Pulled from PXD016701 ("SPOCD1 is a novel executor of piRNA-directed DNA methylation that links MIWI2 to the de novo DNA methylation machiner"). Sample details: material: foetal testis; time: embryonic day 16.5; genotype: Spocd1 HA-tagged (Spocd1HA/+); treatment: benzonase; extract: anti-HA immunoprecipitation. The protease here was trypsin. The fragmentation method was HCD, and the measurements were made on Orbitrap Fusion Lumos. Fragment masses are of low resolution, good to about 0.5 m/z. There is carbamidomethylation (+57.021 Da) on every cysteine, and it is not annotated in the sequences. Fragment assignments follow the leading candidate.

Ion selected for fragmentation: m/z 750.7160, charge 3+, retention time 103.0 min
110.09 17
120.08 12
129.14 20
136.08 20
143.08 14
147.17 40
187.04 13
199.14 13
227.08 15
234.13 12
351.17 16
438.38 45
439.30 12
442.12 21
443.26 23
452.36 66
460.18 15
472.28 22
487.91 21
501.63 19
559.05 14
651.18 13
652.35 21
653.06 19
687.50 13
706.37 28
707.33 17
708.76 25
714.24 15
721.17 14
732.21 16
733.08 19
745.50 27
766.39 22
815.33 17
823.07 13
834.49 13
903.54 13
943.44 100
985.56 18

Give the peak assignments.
{"147.17": "y1 +K", "234.13": "y2 +S", "721.17": "y7", "834.49": "y8 +L", "766.39": "b8", "903.54": "b9 +H", "452.36": "b9(2+)", "501.63": "b10(2+) +V", "652.35": "b12(2+) +WD", "708.76": "b13(2+) +L", "823.07": "b15(2+) +LD", "129.14": "y1-18", "110.09": "imm. H"}

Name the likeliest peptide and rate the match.
SAGRLPPSHVWDLLDSMGPSK
Match probability: 99%

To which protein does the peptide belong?
SPOC domain-containing protein 1 (Spocd1, B1ASB6), residues 724 to 744.

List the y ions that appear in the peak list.
y1, y2, y7 and y8.